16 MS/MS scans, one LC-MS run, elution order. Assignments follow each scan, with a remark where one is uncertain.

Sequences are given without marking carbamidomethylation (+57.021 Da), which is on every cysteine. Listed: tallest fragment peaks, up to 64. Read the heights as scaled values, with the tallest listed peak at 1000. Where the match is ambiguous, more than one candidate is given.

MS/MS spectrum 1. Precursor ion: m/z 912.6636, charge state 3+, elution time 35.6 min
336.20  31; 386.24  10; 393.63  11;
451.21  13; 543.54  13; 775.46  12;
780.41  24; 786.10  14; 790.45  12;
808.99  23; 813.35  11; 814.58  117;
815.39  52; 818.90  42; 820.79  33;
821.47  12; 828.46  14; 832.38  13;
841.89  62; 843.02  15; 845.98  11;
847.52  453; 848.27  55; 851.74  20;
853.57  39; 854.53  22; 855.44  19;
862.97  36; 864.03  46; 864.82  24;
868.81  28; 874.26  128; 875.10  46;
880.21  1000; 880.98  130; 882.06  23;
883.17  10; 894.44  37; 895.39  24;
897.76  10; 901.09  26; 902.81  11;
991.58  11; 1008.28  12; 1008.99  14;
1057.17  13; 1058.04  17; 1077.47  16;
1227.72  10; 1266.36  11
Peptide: IADEGHPRNS[+79.9663]NS[+79.9663]DS[+79.9663]DDDERPNR
Posterior probability: 0.80
Also possible: none
What each peak is:
336.20	y5^2
780.41	y19-98^3
880.21	p-98^3

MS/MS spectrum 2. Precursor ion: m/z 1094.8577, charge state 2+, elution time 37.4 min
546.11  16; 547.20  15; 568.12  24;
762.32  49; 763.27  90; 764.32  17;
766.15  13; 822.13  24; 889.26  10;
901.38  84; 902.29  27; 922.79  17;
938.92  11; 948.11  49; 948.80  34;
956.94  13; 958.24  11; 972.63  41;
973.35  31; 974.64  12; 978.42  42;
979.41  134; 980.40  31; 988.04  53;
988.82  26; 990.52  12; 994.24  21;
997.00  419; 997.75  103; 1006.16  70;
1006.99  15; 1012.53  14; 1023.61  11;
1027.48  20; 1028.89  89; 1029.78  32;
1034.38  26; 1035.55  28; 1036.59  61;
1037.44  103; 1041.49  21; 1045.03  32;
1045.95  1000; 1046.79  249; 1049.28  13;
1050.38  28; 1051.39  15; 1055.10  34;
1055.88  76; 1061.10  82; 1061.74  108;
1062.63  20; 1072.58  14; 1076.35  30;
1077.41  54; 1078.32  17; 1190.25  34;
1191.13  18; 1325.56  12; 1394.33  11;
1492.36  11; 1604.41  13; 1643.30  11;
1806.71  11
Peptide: RES[+79.9663]DES[+79.9663]GES[+79.9663]APEEGGEGAR
Posterior probability: 0.80
Also possible: none
What each peak is:
901.38	y9
568.12	b4
1050.38	b8
1041.49	y11-98
762.32	y15-98^2
766.15	b6-98
1190.25	b10-98
1045.95	p-98^2
902.29	y9 iso1
1051.39	b8 iso1
1191.13	b10-98 iso1

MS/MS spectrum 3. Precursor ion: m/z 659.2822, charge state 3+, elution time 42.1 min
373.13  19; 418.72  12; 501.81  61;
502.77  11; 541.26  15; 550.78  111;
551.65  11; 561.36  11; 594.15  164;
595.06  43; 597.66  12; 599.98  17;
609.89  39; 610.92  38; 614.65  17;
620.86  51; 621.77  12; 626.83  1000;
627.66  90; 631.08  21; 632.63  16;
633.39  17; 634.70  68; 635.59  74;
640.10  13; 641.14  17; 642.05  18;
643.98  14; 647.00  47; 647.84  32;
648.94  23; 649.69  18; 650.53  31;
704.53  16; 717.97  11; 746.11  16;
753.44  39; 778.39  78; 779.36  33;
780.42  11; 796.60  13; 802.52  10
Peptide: RLPSSPAS[+79.9663]PS[+79.9663]PKGT[+79.9663]PEK
Posterior probability: 0.55
Also possible: RLPSS[+79.9663]PASPS[+79.9663]PKGT[+79.9663]PEK (confidence 0.25); RLPS[+79.9663]SPASPS[+79.9663]PKGT[+79.9663]PEK (confidence 0.10)
Positional isomers that this scan does not fully resolve.
Source protein: Band 4.1-like protein 1 (Epb41l1, Q9Z2H5)
What each peak is (best match):
550.78	y9^2
594.15	y5-17
501.81	y9-98^2
620.86	y11-98^2
778.39	b8-98
626.83	p-98^3
595.06	y5-17 iso1
779.36	b8-98 iso1

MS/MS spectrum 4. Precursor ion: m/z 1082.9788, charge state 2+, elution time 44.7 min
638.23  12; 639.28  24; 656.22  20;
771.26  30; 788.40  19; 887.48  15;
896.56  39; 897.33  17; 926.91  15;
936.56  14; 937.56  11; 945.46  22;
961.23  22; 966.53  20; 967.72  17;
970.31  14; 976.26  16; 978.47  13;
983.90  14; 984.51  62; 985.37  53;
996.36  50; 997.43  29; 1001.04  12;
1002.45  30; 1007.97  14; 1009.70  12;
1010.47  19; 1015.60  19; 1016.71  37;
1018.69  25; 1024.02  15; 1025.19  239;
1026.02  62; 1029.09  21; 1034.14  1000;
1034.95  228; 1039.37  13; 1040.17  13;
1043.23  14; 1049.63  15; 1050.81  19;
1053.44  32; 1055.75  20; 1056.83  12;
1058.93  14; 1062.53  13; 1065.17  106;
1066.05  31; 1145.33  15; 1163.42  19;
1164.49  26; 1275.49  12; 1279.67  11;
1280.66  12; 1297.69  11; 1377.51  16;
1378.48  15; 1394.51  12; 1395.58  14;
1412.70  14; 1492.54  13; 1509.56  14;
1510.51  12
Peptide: GSAQESLDTIS[+79.9663]PKN[+0.9840]QHDEK
Posterior probability: 0.75
Also possible: none
What each peak is:
996.36	y8
1002.45	b10
945.46	b17^2
1065.17	y9-98
966.53	y16-18^2
984.51	b10-18
896.56	b17-98^2
1034.14	p-98^2
997.43	y8 iso1
1066.05	y9-98 iso1

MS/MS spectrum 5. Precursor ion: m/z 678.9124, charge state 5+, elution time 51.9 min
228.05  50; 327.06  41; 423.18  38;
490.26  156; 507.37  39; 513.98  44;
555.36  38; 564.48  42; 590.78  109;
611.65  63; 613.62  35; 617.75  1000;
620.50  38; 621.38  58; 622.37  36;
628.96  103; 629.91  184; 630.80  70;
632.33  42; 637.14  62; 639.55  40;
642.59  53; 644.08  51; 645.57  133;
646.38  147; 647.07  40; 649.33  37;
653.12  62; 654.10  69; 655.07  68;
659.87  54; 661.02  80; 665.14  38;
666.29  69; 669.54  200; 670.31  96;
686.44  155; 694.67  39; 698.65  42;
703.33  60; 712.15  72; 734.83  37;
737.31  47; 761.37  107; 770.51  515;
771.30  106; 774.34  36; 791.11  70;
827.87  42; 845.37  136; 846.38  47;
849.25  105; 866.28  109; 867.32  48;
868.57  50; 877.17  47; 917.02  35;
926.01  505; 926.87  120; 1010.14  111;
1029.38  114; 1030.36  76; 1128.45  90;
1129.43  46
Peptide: ASAPRPPPAPADGADPAPVEESEARPDGEGS[+79.9663]PSK via the M+1 peak
Posterior probability: 0.70
Also possible: ASAPRPPPAPADGADPAPVEESEARPDGEGSPS[+79.9663]K via the M+1 peak (confidence 0.15)
Positional isomers that this scan does not fully resolve.
Source protein: Breakpoint cluster region protein (Bcr, Q6PAJ1)
What each peak is (best match):
590.78	y11^2
926.01	y17^2
617.75	y17^3
1010.14	y19^2 +PA
849.25	y25^3
327.06	b4
774.34	b8
845.37	b9 +A
1128.45	b12 +PAD
628.96	b14^2 +GA
686.44	b15^2 +D
770.51	b17^2 +PA
666.29	y6-18
761.37	b17-18^2
846.38	b9 iso1
1129.43	b12 iso1

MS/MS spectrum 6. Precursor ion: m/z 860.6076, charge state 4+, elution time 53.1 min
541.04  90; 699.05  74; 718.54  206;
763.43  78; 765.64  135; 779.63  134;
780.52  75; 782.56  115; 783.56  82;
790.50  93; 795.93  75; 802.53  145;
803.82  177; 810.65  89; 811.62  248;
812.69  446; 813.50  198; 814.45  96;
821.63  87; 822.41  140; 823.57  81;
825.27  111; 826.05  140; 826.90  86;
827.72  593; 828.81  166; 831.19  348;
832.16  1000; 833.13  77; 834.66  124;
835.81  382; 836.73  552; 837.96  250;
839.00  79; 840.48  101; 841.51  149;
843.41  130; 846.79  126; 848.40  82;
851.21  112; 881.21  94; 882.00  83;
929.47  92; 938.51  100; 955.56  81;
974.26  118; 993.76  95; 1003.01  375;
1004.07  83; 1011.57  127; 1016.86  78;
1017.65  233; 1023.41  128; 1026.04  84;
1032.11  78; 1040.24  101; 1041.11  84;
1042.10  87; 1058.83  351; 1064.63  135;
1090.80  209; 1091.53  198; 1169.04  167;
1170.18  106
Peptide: no peptide assigned

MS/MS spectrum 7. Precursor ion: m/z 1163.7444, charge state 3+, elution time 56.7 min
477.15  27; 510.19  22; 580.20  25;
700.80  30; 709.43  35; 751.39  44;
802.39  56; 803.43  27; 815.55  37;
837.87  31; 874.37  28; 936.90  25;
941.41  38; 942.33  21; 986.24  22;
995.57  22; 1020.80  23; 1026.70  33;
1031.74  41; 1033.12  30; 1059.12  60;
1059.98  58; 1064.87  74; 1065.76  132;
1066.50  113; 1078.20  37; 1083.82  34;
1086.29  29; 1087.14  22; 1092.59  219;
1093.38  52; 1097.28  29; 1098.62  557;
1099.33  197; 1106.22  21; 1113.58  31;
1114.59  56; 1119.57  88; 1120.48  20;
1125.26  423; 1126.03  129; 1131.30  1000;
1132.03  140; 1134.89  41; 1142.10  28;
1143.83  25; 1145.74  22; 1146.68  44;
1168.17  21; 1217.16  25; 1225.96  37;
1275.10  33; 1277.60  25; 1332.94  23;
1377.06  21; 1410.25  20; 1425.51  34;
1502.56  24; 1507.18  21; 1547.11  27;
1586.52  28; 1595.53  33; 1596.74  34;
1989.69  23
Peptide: TPTPLMANDS[+79.9663]T[+79.9663]ETS[+79.9663]EAGEEEEDHEGDSENK
Posterior probability: 0.45
Also possible: TPTPLMANDS[+79.9663]TET[+79.9663]S[+79.9663]EAGEEEEDHEGDSENK (confidence 0.30); TPTPLMANDST[+79.9663]ET[+79.9663]S[+79.9663]EAGEEEEDHEGDSENK (confidence 0.10)
Positional isomers that this scan does not fully resolve.
What each peak is (best match):
477.15	y4
580.20	y10^2
709.43	y12^2 +EE
802.39	y14^2 +GE
837.87	y15^2 +A
1275.10	y21^2
1595.53	y27^2
510.19	b5
941.41	b9
1507.18	b26^2
936.90	y17-98^2
1225.96	y21-98^2
1502.56	b13-17
1092.59	b19-18^2 or y19-17^2
1131.30	p-98^3
942.33	b9 iso1

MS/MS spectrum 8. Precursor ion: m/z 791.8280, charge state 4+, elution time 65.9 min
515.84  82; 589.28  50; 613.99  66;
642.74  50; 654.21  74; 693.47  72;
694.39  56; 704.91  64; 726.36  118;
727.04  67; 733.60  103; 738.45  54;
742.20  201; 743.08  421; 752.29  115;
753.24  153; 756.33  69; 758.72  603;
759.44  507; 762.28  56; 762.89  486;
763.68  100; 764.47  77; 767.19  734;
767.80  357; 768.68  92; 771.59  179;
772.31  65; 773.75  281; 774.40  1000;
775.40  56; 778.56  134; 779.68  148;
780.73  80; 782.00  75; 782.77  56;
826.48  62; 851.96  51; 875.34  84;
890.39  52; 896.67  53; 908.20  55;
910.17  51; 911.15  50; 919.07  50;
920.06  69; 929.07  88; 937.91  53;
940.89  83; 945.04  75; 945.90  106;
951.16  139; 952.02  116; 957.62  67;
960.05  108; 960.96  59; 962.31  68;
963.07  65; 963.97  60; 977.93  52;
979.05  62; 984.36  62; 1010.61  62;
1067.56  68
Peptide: not identified

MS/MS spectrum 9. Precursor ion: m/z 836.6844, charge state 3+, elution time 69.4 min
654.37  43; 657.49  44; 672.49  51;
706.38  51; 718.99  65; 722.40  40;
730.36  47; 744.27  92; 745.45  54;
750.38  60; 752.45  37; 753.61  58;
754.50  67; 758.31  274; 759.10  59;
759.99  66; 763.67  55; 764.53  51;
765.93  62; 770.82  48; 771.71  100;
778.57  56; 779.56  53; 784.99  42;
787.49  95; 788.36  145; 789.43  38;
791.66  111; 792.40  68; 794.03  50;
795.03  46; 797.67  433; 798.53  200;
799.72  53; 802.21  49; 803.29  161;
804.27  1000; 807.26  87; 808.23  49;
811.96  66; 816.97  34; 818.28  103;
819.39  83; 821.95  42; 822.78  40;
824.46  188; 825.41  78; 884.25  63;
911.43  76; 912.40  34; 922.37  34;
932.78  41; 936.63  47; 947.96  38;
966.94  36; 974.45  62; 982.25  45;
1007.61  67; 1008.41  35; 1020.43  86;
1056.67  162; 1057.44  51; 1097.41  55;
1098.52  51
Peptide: SKT[+79.9663]PPSNLS[+79.9663]PIEDAS[+79.9663]PTEELR
Posterior probability: 0.30
Also possible: S[+79.9663]KTPPSNLS[+79.9663]PIEDAS[+79.9663]PTEELR (confidence 0.25); SKT[+79.9663]PPSNLS[+79.9663]PIEDASPT[+79.9663]EELR (confidence 0.15); S[+79.9663]KTPPSNLS[+79.9663]PIEDASPT[+79.9663]EELR (confidence 0.15)
Positional isomers that this scan does not fully resolve.
Source protein: Protein bassoon (Bsn, O88737)
What each peak is (best match):
744.27	y6
911.43	y7 +S[+79.9663]
1097.41	y9 +DA
1056.67	y18^2
792.40	b7
974.45	b9-98
657.49	b12-98^2
750.38	b14-98^2
804.27	p-98^3
745.45	y6 iso1
912.40	y7 iso1

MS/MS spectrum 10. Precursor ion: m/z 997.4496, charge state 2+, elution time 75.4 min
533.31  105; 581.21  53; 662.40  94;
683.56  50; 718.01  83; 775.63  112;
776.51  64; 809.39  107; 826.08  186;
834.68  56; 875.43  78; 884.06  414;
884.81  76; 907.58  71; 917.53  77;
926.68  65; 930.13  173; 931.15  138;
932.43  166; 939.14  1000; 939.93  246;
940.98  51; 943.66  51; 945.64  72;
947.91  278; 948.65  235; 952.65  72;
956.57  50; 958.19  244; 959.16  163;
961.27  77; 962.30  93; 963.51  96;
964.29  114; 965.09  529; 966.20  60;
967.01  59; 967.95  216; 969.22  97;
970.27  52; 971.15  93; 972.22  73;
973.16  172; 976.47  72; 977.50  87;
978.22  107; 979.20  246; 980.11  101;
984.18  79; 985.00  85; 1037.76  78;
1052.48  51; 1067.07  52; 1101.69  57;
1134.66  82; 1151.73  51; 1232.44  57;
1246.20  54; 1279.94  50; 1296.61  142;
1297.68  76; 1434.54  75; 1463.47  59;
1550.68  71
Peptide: LISESS[+79.9663]PM[+15.9949]NEFETLTAK via the M+1 peak
Posterior probability: 0.85
Also possible: LISES[+79.9663]SPM[+15.9949]NEFETLTAK via the M+1 peak (confidence 0.05)
Positional isomers that this scan does not fully resolve.
Source protein: Kinesin-like protein KIF21A (Kif21a, Q9QXL2)
What each peak is (best match):
533.31	y5
662.40	y6 +E
809.39	y7 +F
1052.48	y9 +NE
1296.61	y11 +PM[+15.9949]
1550.68	y13 +SS[+79.9663]
884.06	y15^2 +SE
683.56	y12-98^2
947.91	p-98^2
1297.68	y11 iso1

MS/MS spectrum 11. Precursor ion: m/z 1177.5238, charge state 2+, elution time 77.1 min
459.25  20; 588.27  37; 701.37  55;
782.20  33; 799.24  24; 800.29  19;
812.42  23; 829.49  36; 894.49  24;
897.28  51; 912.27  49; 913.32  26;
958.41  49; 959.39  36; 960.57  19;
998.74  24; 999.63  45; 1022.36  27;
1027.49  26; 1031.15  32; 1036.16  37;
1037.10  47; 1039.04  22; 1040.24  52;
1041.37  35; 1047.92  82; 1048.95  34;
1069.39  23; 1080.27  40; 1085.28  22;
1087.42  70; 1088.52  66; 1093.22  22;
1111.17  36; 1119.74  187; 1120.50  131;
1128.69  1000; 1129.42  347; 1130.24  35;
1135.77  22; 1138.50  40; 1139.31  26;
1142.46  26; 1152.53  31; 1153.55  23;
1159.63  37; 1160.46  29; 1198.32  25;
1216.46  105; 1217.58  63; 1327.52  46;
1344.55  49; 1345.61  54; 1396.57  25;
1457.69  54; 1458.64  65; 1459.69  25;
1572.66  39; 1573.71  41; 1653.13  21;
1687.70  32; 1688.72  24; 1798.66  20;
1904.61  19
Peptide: SPVS[+79.9663]SEDDLQEEEQLEQAIK
Posterior probability: 0.45
Also possible: SPVSS[+79.9663]EDDLQEEEQLEQAIK (confidence 0.35); S[+79.9663]PVSSEDDLQEEEQLEQAIK (confidence 0.15)
Positional isomers that this scan does not fully resolve.
Source protein: Secretogranin-2 (Scg2, Q03517)
What each peak is (best match):
459.25	y4
588.27	y5 +E
701.37	y6 +L
829.49	y7 +Q
958.41	y8 +E
1087.42	y9 +E
1216.46	y10 +E
1344.55	y11 +Q
1457.69	y12 +L
1572.66	y13 +D
1687.70	y14 +D
782.20	b7
897.28	b8 +D
1396.57	b12
812.42	y7-17
1069.39	y9-18
1327.52	y11-17
1798.66	y15-18
799.24	b8-98
912.27	b9-98
1040.24	b10-98
1128.69	p-98^2
913.32	b9-98 iso1
959.39	y8 iso1
1041.37	b10-98 iso1
1217.58	y10 iso1
1573.71	y13 iso1
1688.72	y14 iso1

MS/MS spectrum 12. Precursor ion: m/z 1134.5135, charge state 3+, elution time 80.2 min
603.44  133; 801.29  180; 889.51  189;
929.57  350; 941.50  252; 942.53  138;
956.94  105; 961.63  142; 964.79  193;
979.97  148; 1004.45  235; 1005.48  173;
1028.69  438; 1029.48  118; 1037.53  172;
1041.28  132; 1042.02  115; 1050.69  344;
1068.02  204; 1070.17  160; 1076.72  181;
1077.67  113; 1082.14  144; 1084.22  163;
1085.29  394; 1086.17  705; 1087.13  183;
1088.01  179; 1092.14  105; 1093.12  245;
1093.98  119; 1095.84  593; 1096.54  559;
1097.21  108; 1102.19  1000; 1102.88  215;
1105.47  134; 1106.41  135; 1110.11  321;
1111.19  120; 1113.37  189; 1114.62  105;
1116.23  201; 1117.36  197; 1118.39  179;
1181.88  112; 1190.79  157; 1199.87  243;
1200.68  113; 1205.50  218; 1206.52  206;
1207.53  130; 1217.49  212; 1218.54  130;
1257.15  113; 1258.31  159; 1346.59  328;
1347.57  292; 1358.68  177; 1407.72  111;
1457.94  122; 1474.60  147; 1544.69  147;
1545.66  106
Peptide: RDTSSNDIN[+0.9840]GGVEPTPSTVS[+79.9663]T[+79.9663]PSPSADLLGLR
Posterior probability: 0.65
Also possible: none
What each peak is:
941.50	y9
929.57	y17^2
979.97	y18^2 +T
1093.12	y20^2 +EP
1199.87	y23^2 +GGV
1257.15	y24^2 +N[+0.9840]
889.51	b8
1004.45	b9 +N[+0.9840]
1217.49	b12 +GGV
1346.59	b13 +E
1544.69	b15 +PT
1358.68	b26^2
1474.60	y14-98
1028.69	y10 or y19^2
1102.19	p-98^3
942.53	y9 iso1
1005.48	b9 iso1
1218.54	b12 iso1
1347.57	b13 iso1
1545.66	b15 iso1

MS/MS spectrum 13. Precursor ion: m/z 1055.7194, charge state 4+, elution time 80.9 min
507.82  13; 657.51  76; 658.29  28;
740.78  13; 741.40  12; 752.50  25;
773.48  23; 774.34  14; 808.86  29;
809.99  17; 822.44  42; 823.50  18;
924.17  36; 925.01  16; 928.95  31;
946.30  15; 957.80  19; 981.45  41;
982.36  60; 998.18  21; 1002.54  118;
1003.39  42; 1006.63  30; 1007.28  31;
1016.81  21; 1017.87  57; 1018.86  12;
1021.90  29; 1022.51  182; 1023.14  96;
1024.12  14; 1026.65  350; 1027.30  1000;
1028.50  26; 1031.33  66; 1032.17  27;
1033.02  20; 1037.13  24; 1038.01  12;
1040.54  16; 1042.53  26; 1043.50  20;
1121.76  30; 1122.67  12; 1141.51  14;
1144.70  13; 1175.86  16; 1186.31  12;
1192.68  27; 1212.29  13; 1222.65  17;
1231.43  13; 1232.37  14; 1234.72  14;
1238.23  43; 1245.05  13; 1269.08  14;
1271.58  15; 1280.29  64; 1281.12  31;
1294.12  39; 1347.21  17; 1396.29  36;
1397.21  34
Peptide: QS[+79.9663]PDHPTLGASVLHITENGPTEVDYS[+79.9663]PSDIQDSSLSHK via the M+1 peak
Posterior probability: 0.30
Also possible: QSPDHPTLGAS[+79.9663]VLHITEN[+0.9840]GPTEVDYS[+79.9663]PSDIQDSSLSHK (confidence 0.15); QSPDHPTLGAS[+79.9663]VLHITENGPTEVDYS[+79.9663]PSDIQDSSLSHK via the M+1 peak (confidence 0.10); QSPDHPT[+79.9663]LGASVLHITENGPTEVDYS[+79.9663]PSDIQDSSLSHK via the M+1 peak (confidence 0.05)
What each peak is (best match):
657.51	y12^2
822.44	y14^2 +YS[+79.9663]
1121.76	y20^2

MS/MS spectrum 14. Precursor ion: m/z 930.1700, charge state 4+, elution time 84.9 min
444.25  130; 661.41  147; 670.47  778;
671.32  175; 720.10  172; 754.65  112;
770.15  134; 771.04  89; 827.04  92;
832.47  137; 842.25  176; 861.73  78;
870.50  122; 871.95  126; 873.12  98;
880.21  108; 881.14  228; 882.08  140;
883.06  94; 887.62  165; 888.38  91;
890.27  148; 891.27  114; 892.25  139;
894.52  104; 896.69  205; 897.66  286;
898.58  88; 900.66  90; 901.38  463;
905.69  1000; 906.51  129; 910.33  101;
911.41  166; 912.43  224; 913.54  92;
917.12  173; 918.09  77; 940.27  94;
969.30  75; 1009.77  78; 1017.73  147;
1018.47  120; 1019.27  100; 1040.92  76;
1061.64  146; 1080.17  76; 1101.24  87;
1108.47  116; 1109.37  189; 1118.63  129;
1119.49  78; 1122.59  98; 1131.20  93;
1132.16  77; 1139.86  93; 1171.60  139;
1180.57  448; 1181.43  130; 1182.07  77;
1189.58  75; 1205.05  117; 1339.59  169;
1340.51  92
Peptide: VGLVEDS[+79.9663]PSTAGDGDDSPVVSLTVPSTS[+79.9663]PPSSSGLSR via the M+1 peak
Posterior probability: 0.45
Also possible: VGLVEDSPS[+79.9663]TAGDGDDSPVVSLTVPSTS[+79.9663]PPSSSGLSR via the M+1 peak (confidence 0.10); VGLVEDSPSTAGDGDDS[+79.9663]PVVSLTVPSTS[+79.9663]PPSSSGLSR via the M+1 peak (confidence 0.05); VGLVEDS[+79.9663]PSTAGDGDDSPVVSLTVPST[+79.9663]SPPSSSGLSR via the M+1 peak (confidence 0.05)
Positional isomers that this scan does not fully resolve.
What each peak is (best match):
887.62	y9
444.25	y9^2
1339.59	y13
670.47	y13^2
720.10	y14^2 +V
827.04	y16^2 +LT
1018.47	y20^2
1061.64	y21^2 +S
1205.05	y24^2 +GDD
890.27	b18^2
1040.92	b22-98^2
1131.20	b23-18^2
1180.57	b24-18^2
870.50	y17^2 or y9-17
940.27	b19^2 or b20-98^2
905.69	p-98^4
1340.51	y13 iso1

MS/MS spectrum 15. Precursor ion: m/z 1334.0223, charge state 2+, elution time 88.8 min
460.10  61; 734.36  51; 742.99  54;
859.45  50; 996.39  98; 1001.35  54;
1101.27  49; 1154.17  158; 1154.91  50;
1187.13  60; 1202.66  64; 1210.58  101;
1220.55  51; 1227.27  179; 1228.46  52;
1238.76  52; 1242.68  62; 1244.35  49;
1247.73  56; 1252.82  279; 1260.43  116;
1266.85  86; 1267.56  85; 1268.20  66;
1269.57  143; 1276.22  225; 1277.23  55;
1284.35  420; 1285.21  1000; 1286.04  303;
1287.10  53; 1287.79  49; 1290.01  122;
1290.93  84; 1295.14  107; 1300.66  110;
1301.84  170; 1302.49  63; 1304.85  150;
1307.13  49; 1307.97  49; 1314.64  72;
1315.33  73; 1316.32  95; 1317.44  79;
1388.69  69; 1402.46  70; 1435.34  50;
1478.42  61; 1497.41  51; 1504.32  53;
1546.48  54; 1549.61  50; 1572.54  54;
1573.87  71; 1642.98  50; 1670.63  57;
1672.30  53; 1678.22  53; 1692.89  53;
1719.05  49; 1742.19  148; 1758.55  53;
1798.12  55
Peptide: DM[+15.9949]PGGFLFDGLS[+79.9663]DDEDDFHPSTR via the M+1 peak
Posterior probability: 0.85
Also possible: none
Source protein: Ubiquitin-like protein 7 (Ubl7, Q91W67)
What each peak is:
460.10	y4
859.45	y7 +DFH
1670.63	y14
1154.17	y20^2
1202.66	y21^2 +P
1276.22	y22^2 +M[+15.9949]
734.36	b7
996.39	b9 +FD
1402.46	y12-98
1572.54	y14-98
1227.27	y22-98^2
1284.35	p-98^2

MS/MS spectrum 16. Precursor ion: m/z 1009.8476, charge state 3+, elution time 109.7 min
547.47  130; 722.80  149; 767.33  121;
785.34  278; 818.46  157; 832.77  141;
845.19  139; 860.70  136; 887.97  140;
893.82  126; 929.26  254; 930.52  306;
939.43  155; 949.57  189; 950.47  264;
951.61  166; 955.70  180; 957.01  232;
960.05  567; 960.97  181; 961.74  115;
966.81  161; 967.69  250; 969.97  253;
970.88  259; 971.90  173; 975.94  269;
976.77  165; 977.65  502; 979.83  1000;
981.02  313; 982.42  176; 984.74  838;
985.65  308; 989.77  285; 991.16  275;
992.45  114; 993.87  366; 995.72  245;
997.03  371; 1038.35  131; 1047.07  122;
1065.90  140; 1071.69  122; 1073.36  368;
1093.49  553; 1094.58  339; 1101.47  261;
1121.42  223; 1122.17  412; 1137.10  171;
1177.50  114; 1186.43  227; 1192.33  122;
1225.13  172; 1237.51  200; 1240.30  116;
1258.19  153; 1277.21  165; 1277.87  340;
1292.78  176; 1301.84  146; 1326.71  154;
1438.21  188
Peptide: GGQAVDSGIPLLSVS[+79.9663]DPFIPLQVPDAPEK via the M+1 peak
Posterior probability: 0.50
Also possible: GGQAVDSGIPLLS[+79.9663]VSDPFIPLQVPDAPEK via the M+1 peak (confidence 0.20)
Positional isomers that this scan does not fully resolve.
What each peak is (best match):
1093.49	y10
547.47	y10^2
960.05	y17^2
1073.36	y19^2 +LL
785.34	b9
995.72	b11 +PL
1186.43	b23^2
1094.58	y10 iso1

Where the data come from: The sample was prepared from Mus musculus. Hippocampus lysed in 2% SDS with protease/phosphatase inhibitors, FASP digestion with LysC/trypsin, C18 desalting, TiO2 phosphopeptide enrichment; 300 ng injected, randomized; NanoAcquity UPLC with Orbitrap Elite LC-MS/MS. Experimental condition: material: hippocampus; time: 9 months of age; extract: TiO2-enriched phosphopeptides. Cleaved with trypsin. Acquisition: CID on LTQ Orbitrap Elite. Fragment tolerance: 0.5 m/z.